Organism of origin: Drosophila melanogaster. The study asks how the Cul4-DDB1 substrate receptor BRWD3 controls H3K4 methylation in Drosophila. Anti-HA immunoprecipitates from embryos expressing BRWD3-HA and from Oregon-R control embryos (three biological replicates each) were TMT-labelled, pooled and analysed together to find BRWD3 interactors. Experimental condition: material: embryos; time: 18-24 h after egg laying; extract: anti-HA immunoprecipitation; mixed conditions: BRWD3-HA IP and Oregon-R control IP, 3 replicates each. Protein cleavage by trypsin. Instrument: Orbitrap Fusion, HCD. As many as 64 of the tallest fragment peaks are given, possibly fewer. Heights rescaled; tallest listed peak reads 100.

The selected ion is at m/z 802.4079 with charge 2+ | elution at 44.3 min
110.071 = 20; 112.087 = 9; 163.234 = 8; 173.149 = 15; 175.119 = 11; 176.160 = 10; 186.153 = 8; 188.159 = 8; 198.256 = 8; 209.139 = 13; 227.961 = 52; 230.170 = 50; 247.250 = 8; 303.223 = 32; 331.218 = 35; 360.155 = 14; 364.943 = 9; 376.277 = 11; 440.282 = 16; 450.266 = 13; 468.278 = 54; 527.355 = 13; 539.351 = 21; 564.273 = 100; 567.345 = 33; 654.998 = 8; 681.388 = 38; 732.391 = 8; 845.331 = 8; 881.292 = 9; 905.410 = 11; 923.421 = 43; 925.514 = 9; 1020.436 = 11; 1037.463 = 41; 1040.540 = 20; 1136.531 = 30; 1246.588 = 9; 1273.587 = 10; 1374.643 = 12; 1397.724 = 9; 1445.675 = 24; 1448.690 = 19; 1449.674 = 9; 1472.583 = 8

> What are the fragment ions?
110.071 is immonium H, 112.087 is immonium R-NH3, 175.119 is y1, 230.170 is intact tag, 303.223 is a1, 331.218 is b1, 360.155 is internal-PFD, 440.282 is a2, 450.266 is b2-H2O, 468.278 is b2, 539.351 is a3, 564.273 is y5, 567.345 is b3, 681.388 is b4, 905.410 is y8-H2O, 923.421 is y8, 925.514 is b6, 1020.436 is y9-NH3, 1037.463 is y9, 1040.540 is b7, 1136.531 is y10, 1273.587 is y11

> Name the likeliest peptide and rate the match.
(+229.16)-THVNPFDTSNSR (very strong, 99%)

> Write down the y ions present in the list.
y1, y5, y8, y9, y10 and y11.

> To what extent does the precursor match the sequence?
Since the calculated m/z is 802.4049, the error works out to +3.7 ppm.

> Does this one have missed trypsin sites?
It has none.